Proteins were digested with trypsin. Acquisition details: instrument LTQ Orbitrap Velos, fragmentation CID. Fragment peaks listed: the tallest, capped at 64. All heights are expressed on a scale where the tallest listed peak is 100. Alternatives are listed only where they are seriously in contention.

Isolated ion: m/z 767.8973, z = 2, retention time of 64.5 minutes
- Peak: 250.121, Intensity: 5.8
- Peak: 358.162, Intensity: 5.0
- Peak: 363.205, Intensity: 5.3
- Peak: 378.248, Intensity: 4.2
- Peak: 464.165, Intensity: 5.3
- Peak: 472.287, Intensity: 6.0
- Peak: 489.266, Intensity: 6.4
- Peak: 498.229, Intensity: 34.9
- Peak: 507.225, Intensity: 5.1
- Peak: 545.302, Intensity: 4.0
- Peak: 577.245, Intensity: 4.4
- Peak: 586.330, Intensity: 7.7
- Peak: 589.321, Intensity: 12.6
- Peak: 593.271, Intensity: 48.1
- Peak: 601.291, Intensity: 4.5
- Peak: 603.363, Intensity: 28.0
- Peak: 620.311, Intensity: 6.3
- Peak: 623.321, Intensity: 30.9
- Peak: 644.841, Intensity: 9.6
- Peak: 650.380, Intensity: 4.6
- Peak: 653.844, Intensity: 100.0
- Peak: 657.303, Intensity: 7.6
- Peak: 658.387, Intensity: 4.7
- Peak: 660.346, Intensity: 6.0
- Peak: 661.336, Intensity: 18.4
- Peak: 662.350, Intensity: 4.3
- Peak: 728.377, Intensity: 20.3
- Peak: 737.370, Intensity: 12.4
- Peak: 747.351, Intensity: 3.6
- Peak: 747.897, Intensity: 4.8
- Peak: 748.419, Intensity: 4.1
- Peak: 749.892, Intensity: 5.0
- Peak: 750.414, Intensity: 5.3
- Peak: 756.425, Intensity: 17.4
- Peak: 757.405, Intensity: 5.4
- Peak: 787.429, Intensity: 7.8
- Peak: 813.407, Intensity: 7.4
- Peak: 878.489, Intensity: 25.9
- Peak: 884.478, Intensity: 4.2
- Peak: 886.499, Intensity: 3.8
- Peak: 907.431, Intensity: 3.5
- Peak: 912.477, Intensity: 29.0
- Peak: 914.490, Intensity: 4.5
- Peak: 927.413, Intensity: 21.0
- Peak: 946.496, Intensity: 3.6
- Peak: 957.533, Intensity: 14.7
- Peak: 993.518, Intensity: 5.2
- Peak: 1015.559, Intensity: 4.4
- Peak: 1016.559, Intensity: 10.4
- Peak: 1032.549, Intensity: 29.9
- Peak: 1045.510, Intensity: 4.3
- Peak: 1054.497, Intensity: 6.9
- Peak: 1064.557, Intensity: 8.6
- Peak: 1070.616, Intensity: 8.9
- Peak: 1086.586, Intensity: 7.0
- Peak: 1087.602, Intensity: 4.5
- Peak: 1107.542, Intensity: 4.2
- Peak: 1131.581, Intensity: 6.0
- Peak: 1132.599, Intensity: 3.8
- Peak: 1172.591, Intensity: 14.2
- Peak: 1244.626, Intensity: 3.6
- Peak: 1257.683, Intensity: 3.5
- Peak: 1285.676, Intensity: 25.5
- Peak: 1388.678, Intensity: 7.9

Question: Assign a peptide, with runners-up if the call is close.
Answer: IN[Deamidated]EIADRVPYICK
How sure: strong
Other contenders: none in contention

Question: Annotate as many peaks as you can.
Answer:
mz,ion
250.121,y2
363.205,y3
623.321,y5
878.489,y7
993.518,y8
1064.557,y9
589.321,y10 2+
653.844,y11 2+
358.162,b3
657.303,b6
813.407,b7
912.477,b8
1172.591,b10
1285.676,b11
1388.678,b12
644.841,y11-H2O 2+
884.478,a8
1257.683,a11

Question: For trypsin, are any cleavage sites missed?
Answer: 1, after R7.

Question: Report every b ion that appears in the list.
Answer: b3, b6, b7, b8, b10, b11 and b12.

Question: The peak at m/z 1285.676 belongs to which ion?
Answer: m/z 1285.676 is b11: the first 11 residues (INEIADRVPYI), charge 1+.

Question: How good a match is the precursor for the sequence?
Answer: The error is -4.0 ppm, given a calculated m/z of 767.9003.